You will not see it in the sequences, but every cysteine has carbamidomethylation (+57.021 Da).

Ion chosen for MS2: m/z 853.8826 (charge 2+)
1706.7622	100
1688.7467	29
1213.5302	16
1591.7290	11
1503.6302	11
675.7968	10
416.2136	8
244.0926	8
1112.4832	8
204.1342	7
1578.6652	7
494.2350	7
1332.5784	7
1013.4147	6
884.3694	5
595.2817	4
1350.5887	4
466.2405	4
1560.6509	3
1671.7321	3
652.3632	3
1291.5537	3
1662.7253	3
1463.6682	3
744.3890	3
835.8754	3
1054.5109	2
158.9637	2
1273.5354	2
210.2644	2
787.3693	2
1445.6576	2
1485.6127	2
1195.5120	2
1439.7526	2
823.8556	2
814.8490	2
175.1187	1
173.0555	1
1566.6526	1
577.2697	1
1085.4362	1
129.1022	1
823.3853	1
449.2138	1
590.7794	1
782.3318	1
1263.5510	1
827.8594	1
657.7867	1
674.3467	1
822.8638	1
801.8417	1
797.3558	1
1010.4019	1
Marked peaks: none made
Candidates: unassigned
Neutral mass: 1705.751 Da

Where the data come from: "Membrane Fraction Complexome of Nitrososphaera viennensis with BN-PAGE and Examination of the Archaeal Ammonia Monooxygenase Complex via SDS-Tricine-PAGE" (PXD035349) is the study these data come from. The biological source of the sample is Nitrososphaera viennensis EN76. The study characterises the membrane protein complexes of the ammonia-oxidizing archaeon Nitrososphaera viennensis to determine the subunit composition of the ammonia monooxygenase (AMO) complex. Membrane proteins from bioreactor-grown cells were separated by blue native PAGE, and gel bands were analysed by proteomics. The main AMO band was further resolved by SDS-Tricine-PAGE, and an AmoC band was digested with trypsin, chymotrypsin or GluC to distinguish AmoC homologs. Proteins were digested with trypsin. The experiment used Q Exactive HF as its mass spectrometer. These are deconvoluted peaks, so an ion of higher charge, the precursor included, can appear at its 1+ m/z.